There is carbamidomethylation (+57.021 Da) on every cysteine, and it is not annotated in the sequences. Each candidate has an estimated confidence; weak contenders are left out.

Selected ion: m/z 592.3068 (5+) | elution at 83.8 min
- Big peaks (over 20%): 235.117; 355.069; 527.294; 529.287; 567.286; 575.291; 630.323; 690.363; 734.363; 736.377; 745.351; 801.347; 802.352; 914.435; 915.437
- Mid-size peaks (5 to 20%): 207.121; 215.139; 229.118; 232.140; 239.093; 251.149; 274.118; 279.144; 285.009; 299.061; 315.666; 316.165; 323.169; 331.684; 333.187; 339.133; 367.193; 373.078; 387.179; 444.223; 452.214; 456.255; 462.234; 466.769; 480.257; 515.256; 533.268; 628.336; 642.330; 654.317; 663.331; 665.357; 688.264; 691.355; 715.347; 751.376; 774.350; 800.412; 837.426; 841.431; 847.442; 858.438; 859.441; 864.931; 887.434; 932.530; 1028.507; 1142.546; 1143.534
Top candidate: IRADAYFSPIHSQLEHLLDPSSFTGR
Assignment confidence: very strong
PTMs: none; Chemical formula: C133H201N37O40; Theoretical neutral mass: 2956.4832 Da; Precursor mass error: +4.9 ppm; Matched intensity: 20%; Backbone bonds with an ion: 13 of 25; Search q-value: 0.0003; Organism: Mus musculus; Observed mass: 2956.498 Da; Order not shown by the fragments: I1-D4, S8-Q13, H16-D19, G25-R26
Matched peaks:
ion	m/z
y2	232.140
y3-NH3	316.165
y3	333.187
b4	456.255
y4	480.257
b5	527.294
y5	567.286
y6	654.317
b6	690.363
y13 2+	736.377
y7	751.376
b14 2+	800.412
b7	837.426
b15 2+	864.931

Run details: The sample comes from Mus musculus. Experimental condition: strain: C57BL/6; material: jejunum enterocytes. The peptides come from proteins digested with trypsin. Fragmented by HCD.